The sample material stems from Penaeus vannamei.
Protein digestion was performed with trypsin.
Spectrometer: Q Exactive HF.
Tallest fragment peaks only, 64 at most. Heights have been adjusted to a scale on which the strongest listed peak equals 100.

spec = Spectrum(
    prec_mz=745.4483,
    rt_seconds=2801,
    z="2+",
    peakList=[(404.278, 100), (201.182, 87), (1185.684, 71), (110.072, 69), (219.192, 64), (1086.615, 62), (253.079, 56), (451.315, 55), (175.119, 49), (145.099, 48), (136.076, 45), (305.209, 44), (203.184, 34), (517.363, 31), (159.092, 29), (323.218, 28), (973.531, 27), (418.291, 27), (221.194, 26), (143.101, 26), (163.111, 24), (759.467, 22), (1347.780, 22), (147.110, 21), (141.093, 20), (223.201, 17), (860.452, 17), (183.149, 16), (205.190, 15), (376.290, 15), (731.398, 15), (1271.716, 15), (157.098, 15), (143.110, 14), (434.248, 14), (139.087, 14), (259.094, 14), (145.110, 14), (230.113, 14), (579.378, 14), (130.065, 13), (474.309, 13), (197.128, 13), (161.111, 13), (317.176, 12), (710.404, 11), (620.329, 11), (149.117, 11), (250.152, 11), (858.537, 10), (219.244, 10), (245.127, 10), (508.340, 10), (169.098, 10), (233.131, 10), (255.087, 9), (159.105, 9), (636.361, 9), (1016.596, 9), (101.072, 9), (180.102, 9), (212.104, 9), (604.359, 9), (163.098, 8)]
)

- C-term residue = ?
  R, arginine.

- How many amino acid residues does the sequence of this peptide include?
  The peptide has 10 residues.

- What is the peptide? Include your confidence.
  (+304.21)-VLLEQELVSR (high)

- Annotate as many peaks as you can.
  [(175.119, "y_1 +R"), (474.309, "y_4 +LVS"), (731.398, "y_6 +QE"), (860.452, "y_7 +E"), (973.531, "y_8 +L"), (1086.615, "y_9 +L"), (404.278, "b_1 +(+304.21)-V"), (517.363, "b_2 +L"), (1016.596, "b_6"), (245.127, "y_2-NH3"), (376.290, "a_1"), (101.072, "imm Q")]

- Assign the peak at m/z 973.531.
  m/z 973.531, ion y_8, the last 8 residues (LEQELVSR), charge 1+.

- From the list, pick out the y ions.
  y1, y4, y6, y7, y8 and y9.

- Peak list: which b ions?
  b1, b2 and b6.

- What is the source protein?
  Serine/threonine-protein phosphatase 4 regulatory subunit 1-like (C7M84_007832, A0A3R7QPA7), residues 84 to 93.